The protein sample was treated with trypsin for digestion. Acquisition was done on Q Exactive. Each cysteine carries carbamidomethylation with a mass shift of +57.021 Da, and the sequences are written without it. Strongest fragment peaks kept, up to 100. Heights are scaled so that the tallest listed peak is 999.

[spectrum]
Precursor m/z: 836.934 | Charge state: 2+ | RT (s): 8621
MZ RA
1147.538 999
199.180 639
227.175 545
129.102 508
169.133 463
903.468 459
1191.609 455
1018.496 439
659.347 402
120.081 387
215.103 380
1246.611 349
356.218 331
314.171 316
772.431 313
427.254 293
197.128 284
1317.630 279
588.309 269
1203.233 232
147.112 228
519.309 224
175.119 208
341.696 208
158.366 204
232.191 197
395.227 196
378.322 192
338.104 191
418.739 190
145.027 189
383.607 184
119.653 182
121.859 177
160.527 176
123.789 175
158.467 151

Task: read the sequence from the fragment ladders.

Precursor m/z = 836.934, charge = 2+, neutral mass = 1671.853 Da.

y-ion ladder, read starting at the C-terminus, from H2O plus a proton (19.018):
y1 175.119: +156.101 = R
y ion 588.309: +413.190 = a gap, not read here
y ion 659.347: +71.038 = A
y ion 772.431: +113.084 = L/I
y ion 903.468: +131.037 = M
y ion 1018.496: +115.028 = D
y ion 1147.538: +129.042 = E
y ion 1246.611: +99.073 = V
Mass difference, last y ion to MH+: 426.25 = a gap, not read here

Series: b; read from: N-terminus; start: a proton (1.007):
b2 227.175: +226.168 = tentatively L/I + L/I
b3 356.218: +129.043 = E
b4 427.254: +71.036 = A

Partial sequence: <gap 226.168>EAVEDMLA<gap 413.190>R. I and L are not distinguished.

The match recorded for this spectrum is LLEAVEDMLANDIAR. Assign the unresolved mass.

LL weighs 226.168, for the gap of 226.168.
NDIA weighs 413.191, for the gap of 413.190.
Its calculated mass is 1671.850 Da, and the precursor gives 1671.853.

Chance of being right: 99%
What each peak is:
175.119,y1
588.309,y5
659.347,y6
772.431,y7
903.468,y8
1018.496,y9
1147.538,y10
1246.611,y11
227.175,b2
356.218,b3
427.254,b4
199.180,a2
314.171,internal LEA